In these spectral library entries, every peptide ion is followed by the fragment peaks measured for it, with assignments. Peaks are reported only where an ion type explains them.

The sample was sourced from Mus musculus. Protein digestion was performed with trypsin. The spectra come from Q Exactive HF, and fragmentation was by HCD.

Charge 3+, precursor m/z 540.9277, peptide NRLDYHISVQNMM
101.0716 23 imm. Q
104.0533 100 imm. M
110.0717 61 imm. H
136.0758 63 imm. Y
150.0583 48 y1
281.0991 12 y2
400.1967 48 b6²⁺
456.7373 19 b7²⁺
491.2477 39 b8-H2O²⁺
499.2616 24 b4
500.2546 54 b8²⁺
549.7900 14 b9²⁺
605.3059 18 b10-NH3²⁺
613.8179 53 b10²⁺
662.3258 26 b5
670.8428 43 b11²⁺
799.3854 24 b6
912.4700 20 b7
Certainty: very high, 99%

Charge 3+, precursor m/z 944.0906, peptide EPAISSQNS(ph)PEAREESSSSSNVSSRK
199.1073 7 a2
209.0939 6 b2-H2O
298.1382 8 b3
383.2332 5 a4
393.2147 38 b4-H2O
411.2275 8 b4
480.2465 28 b5-H2O
563.2833 7 y11²⁺
770.3799 19 y14²⁺
777.4278 6 y7
805.8860 27 y15²⁺
909.9488 6 y17-H2O²⁺
911.4313 16 precursor-H3PO4³⁺
918.9343 80 y17²⁺
938.0907 100 precursor-H2O³⁺
953.4532 15 y18-H3PO4²⁺
953.9476 20 y18-H3PO4²⁺ iso1
1002.4356 15 y18²⁺
1010.4623 28 y19-H3PO4²⁺
1038.5111 6 y10
1050.9467 5 y19-NH3²⁺
1059.4606 18 y19²⁺
1114.9905 6 y20-NH3²⁺
1118.0281 30 y21-H3PO4²⁺
1125.5475 8 y11
1161.5381 73 y22-H3PO4²⁺
1167.0094 36 y21²⁺
1202.0222 8 y22-NH3²⁺
1210.5322 98 y22²⁺
1218.0809 6 y23-H3PO4²⁺
1254.5975 7 y12
1267.0741 8 y23²⁺
1302.5958 7 y24²⁺
Certainty: very high, 98%

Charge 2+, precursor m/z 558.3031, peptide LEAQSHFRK
101.0714 14 imm. Q
102.0552 16 imm. E
110.0716 43 imm. H
129.1023 35 y1-H2O
130.0862 25 y1-NH3
147.1128 37 y1
200.1026 15 int(AQ)
215.1390 81 a2
243.1337 84 b2
303.2135 31 y2
314.1709 17 b3
393.2084 18 y6-NH3²⁺
437.2384 97 y7²⁺
450.2802 20 y3
485.2440 11 b8²⁺
492.7520 22 y8-H2O²⁺
501.7609 47 y8²⁺
587.3430 34 y4
674.3739 78 y5
802.4327 35 y6
856.4371 20 y7-NH3
873.4689 100 y7
1002.5114 22 y8
Certainty: very high, 99%